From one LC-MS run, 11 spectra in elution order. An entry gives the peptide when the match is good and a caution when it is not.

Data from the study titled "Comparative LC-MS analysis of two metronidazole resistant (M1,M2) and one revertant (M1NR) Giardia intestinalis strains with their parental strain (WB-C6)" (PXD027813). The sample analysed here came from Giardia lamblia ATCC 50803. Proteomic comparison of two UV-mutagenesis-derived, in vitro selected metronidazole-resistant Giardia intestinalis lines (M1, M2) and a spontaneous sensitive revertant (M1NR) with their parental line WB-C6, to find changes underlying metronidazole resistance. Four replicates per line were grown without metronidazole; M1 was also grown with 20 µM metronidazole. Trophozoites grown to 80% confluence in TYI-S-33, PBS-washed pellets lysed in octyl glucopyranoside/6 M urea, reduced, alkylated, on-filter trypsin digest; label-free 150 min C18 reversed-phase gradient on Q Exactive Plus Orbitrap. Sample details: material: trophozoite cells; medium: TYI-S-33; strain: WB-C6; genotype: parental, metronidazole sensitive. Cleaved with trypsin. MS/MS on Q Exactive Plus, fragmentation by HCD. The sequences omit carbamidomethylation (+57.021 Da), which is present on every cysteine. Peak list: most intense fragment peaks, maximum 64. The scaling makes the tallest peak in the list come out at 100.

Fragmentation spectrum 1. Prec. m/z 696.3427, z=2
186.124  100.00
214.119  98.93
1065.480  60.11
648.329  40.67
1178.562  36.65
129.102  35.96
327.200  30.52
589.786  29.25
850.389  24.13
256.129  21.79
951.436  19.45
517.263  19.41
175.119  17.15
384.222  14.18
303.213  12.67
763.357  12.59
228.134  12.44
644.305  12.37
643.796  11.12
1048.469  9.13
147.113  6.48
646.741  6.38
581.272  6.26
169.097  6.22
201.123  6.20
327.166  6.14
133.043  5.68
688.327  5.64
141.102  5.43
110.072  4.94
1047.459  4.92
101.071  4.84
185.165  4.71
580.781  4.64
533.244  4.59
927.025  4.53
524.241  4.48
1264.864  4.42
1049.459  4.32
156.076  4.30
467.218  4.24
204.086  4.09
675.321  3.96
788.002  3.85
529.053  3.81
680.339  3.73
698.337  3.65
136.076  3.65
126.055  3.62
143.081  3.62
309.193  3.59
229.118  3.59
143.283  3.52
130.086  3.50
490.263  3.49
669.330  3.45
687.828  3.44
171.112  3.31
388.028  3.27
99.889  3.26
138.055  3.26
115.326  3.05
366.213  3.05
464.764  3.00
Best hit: unknown

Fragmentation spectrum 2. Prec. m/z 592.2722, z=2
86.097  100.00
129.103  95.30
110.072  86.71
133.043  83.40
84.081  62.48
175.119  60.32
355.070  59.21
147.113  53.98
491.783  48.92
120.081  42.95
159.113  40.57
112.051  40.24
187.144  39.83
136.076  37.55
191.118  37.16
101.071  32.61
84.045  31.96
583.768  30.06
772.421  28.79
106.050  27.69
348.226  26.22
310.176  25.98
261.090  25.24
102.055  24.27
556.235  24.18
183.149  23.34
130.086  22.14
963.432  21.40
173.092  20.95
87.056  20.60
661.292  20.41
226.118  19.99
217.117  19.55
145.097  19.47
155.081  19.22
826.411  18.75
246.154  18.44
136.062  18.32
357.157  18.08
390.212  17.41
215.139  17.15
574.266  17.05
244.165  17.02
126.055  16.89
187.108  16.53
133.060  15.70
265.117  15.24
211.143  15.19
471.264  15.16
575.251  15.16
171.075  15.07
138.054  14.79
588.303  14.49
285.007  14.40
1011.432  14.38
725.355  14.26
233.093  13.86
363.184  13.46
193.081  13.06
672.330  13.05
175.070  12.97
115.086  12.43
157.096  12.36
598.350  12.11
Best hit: no confident match

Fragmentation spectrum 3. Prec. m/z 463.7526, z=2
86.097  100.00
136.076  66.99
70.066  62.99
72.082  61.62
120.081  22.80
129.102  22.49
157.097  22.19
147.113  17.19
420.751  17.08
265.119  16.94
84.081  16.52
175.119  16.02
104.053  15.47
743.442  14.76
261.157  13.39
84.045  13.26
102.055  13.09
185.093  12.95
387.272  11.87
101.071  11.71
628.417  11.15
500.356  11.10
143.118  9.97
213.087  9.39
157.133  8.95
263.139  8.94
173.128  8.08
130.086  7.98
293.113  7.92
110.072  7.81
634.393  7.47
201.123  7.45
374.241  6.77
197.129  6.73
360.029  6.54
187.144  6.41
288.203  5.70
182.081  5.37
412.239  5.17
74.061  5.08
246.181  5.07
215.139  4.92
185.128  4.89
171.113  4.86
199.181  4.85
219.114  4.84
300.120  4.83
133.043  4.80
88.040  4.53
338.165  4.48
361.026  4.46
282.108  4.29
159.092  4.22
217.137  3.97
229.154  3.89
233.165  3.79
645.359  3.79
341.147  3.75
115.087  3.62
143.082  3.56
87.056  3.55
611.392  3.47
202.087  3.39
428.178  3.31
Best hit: YEFLLNK
Confidence: 35%
Peak annotations:
  84.045 imm E-H2O
  84.081 imm K-NH3
  86.097 imm L/I
  87.056 imm N
  102.055 imm E
  120.081 imm F
  129.102 y1-H2O
  130.086 y1-NH3
  136.076 imm Y
  147.113 y1
  261.157 y2
  265.119 a2
  293.113 b2
  374.241 y3
  634.393 y5

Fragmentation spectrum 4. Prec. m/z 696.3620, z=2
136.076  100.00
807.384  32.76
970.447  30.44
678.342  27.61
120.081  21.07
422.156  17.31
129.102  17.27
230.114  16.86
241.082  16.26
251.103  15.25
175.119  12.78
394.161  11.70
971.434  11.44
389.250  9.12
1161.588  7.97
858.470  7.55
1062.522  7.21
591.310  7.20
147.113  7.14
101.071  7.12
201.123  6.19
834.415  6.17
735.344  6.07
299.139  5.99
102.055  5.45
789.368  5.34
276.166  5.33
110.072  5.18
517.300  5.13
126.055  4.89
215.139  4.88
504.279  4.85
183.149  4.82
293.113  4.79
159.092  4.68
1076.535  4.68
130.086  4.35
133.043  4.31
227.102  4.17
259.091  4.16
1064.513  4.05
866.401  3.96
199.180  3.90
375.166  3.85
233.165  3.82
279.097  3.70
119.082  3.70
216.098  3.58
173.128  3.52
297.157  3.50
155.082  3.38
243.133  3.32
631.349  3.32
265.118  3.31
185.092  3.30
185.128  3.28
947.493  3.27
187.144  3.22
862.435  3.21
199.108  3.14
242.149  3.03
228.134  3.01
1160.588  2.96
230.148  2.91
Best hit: ESGFINLNPTTAK
Confidence: 65%
Peak annotations:
  102.055 a1
  120.081 imm F
  129.102 y1-H2O
  130.086 y1-NH3
  147.113 y1
  201.123 y2-NH3
  517.300 y5
  631.349 y6
  858.470 y8

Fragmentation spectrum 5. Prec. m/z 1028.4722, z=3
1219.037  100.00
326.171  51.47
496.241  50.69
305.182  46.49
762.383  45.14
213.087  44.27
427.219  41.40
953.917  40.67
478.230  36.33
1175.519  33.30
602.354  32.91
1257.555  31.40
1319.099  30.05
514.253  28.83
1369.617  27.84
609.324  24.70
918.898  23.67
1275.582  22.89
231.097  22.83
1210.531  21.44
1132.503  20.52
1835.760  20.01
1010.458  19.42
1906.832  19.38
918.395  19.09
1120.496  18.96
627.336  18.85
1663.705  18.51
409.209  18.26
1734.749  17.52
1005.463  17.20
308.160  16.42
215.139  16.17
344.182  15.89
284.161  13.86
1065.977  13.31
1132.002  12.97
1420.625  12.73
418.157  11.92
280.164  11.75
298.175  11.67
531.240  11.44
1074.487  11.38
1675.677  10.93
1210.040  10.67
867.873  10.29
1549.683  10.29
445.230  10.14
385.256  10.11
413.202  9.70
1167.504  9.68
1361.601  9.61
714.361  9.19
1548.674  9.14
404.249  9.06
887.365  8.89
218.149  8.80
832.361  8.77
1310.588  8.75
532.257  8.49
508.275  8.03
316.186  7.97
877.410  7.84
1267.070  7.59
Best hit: unidentified

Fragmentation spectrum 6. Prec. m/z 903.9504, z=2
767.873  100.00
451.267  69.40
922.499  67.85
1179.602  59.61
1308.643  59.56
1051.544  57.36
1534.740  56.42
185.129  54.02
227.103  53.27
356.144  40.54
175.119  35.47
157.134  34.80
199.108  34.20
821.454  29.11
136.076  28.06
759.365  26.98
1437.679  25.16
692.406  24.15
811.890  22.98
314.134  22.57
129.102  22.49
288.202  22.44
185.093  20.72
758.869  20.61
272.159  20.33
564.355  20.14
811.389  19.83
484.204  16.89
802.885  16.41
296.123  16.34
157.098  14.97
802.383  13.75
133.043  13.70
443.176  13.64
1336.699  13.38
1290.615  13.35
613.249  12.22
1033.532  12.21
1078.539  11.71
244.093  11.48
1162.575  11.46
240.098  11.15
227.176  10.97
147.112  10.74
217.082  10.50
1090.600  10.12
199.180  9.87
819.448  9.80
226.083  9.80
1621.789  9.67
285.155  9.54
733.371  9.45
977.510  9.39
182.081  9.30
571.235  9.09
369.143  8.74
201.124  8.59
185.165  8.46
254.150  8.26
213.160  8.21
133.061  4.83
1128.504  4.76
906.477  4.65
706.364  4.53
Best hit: no reliable match

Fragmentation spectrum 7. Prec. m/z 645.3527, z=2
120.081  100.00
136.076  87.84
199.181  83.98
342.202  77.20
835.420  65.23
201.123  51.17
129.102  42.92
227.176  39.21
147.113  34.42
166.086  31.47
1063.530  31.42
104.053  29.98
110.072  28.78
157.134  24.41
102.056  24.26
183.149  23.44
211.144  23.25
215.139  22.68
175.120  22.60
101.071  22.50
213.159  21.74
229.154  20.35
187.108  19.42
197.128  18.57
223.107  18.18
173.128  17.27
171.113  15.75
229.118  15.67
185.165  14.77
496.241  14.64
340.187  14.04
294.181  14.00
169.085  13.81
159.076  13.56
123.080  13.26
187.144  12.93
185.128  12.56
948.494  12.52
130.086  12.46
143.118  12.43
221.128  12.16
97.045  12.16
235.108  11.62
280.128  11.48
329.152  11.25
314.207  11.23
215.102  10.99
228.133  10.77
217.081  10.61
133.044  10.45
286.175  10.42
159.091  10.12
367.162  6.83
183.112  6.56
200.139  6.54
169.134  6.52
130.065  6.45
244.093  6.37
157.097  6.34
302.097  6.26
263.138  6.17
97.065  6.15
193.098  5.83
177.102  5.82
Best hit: LLDLPLESDFK
Confidence: 90%
Peak annotations:
  102.056 imm E
  120.081 imm F
  129.102 y1-H2O
  130.086 y1-NH3
  147.113 y1
  199.181 a2
  227.176 b2
  294.181 y2
  314.207 a3
  340.187 int PLE
  342.202 b3
  496.241 y4
  835.420 y7
  1063.530 y9

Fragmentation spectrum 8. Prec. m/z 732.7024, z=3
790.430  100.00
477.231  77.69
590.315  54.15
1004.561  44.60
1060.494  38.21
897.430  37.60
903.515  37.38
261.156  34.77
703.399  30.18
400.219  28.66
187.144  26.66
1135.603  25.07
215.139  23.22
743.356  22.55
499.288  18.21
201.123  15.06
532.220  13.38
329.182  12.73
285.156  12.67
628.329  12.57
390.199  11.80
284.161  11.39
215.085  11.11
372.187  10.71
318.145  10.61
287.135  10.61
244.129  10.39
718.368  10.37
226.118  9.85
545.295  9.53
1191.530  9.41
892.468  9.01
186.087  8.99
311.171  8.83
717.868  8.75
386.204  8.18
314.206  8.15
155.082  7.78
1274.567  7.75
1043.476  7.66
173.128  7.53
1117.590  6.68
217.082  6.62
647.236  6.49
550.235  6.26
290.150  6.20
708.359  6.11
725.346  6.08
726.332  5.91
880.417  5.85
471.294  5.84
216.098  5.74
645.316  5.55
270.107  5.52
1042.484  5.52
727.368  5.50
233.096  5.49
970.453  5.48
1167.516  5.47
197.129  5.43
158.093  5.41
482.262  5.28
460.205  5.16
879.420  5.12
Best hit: unidentified

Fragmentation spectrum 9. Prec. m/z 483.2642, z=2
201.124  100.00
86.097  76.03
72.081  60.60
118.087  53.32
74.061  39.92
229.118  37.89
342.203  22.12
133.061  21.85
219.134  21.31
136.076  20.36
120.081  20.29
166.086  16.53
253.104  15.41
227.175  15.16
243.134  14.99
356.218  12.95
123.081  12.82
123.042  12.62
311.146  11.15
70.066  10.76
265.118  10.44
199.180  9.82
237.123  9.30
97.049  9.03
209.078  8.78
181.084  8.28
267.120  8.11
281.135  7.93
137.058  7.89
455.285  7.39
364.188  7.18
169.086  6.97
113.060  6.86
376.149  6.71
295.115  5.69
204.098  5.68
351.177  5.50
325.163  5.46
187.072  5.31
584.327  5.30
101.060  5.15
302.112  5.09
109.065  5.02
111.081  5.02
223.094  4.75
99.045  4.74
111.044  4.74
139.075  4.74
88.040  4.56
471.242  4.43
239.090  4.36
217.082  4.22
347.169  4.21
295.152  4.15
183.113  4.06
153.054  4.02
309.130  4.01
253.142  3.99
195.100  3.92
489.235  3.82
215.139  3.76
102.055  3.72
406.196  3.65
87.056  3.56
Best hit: DIILEYTV
Confidence: 85%
Peak annotations:
  72.081 imm V
  74.061 imm T
  86.097 imm L/I
  88.040 a1
  102.055 imm E
  118.087 y1
  136.076 imm Y
  199.180 int II-CO
  201.124 a2
  215.139 int LE-CO
  219.134 y2
  227.175 int II
  229.118 b2
  237.123 int YT-CO
  243.134 int LE
  265.118 int YT
  342.203 b3
  356.218 int ILE
  364.188 y3-H2O
  406.196 int LEY
  455.285 b4
  584.327 b5

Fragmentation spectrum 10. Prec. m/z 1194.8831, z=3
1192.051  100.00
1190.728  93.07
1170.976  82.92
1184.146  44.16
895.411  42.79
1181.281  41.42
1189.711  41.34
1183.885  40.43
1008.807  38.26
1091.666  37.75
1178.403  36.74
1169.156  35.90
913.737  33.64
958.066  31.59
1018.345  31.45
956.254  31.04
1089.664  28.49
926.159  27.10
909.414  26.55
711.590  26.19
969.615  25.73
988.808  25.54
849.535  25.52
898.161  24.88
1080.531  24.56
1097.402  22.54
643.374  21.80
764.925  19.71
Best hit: unknown

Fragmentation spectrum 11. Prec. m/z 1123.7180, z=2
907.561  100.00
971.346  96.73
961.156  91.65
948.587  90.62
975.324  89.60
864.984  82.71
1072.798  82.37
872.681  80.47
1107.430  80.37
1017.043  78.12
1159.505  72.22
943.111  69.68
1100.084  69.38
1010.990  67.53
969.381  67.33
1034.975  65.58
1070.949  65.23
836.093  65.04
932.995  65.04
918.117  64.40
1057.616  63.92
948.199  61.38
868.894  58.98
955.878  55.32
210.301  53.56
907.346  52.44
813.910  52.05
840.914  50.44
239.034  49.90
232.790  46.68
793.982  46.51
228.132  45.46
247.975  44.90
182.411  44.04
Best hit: not identified